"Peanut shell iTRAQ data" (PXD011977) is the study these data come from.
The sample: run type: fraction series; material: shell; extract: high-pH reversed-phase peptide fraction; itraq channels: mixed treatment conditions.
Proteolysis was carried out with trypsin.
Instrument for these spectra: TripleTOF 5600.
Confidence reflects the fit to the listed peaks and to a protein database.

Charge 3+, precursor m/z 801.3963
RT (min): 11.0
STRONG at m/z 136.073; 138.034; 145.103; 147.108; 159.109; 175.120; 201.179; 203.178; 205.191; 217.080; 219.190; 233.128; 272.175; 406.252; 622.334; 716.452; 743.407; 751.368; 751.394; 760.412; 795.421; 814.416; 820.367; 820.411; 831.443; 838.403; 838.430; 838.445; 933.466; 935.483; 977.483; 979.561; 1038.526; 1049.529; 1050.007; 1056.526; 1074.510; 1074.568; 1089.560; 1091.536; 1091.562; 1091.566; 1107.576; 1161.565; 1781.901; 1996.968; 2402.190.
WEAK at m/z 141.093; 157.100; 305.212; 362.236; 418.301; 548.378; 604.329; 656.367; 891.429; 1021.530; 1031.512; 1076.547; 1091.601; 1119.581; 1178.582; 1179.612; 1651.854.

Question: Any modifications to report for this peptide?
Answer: Yes, namely an iTRAQ 8-plex tag on the N-terminus.

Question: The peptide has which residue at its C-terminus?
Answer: Arginine (R).

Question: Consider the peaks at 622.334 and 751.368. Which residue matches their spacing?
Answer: The step is 129.034; glutamate (E) has residue mass 129.043 and matches it.

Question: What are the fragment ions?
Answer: 175.120 y1; 272.175 y2; 760.412 y7; 831.443 y8; 1091.562 y10; 1178.582 y11; 1651.854 y16; 1996.968 y19; 622.334 b3; 751.368 b4; 838.403 b5; 1038.526 b7; 814.416 y8-NH3; 977.483 y9-NH3; 1161.565 y11-NH3; 604.329 b3-H2O; 820.411 b5-H2O; 933.466 b6-H2O; 136.073 imm. Y; 305.212 cleaved tag

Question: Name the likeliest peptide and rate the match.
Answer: [iTRAQ8plex]-TTDESLSSVSPYASSTGRPR
Estimated probability: 99%

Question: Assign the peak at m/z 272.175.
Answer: At m/z 272.175: y2, corresponding to the last 2 residues (PR), charge 1+.

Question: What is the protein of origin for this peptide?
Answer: H15 domain-containing protein (Ahy_B03g062982, A0A444ZW37), residues 138 to 157.